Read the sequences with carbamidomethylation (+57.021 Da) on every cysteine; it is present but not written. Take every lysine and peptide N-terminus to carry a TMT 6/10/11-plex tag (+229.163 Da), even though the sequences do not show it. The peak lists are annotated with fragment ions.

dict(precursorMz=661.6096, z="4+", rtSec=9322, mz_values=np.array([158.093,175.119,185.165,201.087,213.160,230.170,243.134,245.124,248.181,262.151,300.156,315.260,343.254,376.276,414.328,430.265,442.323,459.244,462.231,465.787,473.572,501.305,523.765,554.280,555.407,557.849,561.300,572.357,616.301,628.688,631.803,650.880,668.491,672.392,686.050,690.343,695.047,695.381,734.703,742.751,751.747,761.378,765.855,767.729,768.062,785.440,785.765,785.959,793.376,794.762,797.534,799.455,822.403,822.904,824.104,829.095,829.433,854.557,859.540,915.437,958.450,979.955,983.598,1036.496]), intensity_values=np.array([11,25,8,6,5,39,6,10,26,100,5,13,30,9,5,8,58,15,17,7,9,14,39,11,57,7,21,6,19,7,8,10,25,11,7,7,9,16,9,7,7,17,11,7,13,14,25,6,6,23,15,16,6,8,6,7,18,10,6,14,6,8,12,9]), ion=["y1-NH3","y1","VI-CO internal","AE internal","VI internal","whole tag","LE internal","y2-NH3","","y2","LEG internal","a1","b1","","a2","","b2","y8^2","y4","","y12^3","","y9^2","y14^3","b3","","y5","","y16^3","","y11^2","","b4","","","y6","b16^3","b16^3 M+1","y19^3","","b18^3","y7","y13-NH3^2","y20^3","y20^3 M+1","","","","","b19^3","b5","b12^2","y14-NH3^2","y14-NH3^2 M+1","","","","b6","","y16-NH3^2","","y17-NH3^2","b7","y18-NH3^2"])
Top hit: LVILEGELERSEERAEVAESR
Assignment confidence: very strong
Alternative assignments: -
Formula: C109[13C]4H192N31[15N]O40; Theoretical neutral mass: 2642.4078 Da; Precursor mass error: +0.6 ppm; Cleavages seen: 18 of 20; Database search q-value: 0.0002; Precursor neutral mass: 2642.409 Da; Order not fixed by the main ion series: L8-E9, S11-E12

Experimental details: Organism(s): Homo sapiens. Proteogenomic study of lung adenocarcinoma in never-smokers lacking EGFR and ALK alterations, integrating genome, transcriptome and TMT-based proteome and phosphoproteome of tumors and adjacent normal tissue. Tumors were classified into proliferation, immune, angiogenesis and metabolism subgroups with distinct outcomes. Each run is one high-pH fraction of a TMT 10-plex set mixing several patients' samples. Recorded for this sample: material: lung tissue; clinical group: never-smoker lung adenocarcinoma without EGFR or ALK alteration; extract: tryptic peptides, high-pH reversed-phase fraction, global proteome; fraction: 9. Proteolysis: trypsin. Fragmentation by HCD; spectra measured on Q Exactive.